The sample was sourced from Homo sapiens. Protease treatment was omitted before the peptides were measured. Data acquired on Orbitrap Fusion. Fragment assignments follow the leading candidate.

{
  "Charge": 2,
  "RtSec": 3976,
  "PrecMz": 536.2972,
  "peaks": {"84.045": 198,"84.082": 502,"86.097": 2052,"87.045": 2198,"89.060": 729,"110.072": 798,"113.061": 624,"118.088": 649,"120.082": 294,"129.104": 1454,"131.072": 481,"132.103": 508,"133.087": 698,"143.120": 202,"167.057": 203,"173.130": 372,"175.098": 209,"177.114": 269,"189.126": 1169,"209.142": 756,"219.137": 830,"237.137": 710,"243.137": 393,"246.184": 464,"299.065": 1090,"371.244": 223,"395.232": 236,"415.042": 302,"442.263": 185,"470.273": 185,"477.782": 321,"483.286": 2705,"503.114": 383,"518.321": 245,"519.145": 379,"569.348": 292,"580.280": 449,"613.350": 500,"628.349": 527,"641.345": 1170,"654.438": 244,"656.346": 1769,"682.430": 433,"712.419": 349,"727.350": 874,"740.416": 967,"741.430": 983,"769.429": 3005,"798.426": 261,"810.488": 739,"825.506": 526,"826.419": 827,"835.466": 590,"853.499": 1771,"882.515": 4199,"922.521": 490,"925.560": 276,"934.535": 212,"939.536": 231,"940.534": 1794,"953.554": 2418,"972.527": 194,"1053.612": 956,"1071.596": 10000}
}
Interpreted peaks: 118.088 [y(1)+], 246.184 [y(2)+], 835.466 [y(7)+], 934.535 [y(8)+], 237.137 [b(2)+], 580.280 [b(5)+], 727.350 [b(6)+], 826.419 [b(7)+], 209.142 [a(2)+], 798.426 [a(7)+], 1071.596 [p+], 84.082 [K-NH3 immonium], 86.097 [L/I immonium], 110.072 [H immonium], 120.082 [F immonium]
Candidates, best first: {"HVLDDFVKV": "90%"}
Modifications: none; Elemental formula: C50H78N12O14; Monoisotopic mass: 1070.5760 Da; Explained intensity: 32%; From protein: F-box DNA helicase 1 (FBH1, Q8NFZ0); Location: 884-892; Neutral mass: 1070.580 Da; Stretches of unproven order: L3-D5